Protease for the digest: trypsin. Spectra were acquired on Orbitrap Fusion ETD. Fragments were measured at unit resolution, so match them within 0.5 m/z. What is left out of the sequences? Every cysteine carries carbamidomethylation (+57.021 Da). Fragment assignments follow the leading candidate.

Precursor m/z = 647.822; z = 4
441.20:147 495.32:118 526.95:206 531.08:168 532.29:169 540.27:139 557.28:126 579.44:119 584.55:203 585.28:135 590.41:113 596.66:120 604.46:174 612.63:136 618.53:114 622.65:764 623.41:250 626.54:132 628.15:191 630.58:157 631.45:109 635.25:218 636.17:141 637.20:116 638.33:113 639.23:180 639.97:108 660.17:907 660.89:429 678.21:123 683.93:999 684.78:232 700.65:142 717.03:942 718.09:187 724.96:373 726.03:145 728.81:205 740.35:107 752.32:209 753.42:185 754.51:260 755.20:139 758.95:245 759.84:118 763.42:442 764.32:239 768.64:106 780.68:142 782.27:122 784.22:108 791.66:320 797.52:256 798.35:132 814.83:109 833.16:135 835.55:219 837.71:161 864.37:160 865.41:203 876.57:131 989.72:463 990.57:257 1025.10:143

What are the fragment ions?
b4 at 441.20; b5 at 540.27; y18+++ at 660.17; y19+++ at 683.93; y20+++ at 717.03; y13++ at 728.81; y6 at 782.27; y14++ or y22+++ at 797.52; b16++ or y15++ at 833.16; y16++ at 876.57; y18++ at 989.72; y19++ at 1025.10

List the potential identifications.
TPEIVAPESAHAAFDKAAHYFGMK
Est. probability: 99%

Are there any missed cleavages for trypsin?
No cut occurred after K16, so the count is 1.

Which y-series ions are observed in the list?
y6, y13, y16, y18, y19 and y20.

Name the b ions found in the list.
b4 and b5.

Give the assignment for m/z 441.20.
m/z: 441.20 | Ion: b4 | Description: the first 4 residues (TPEI), charge 1+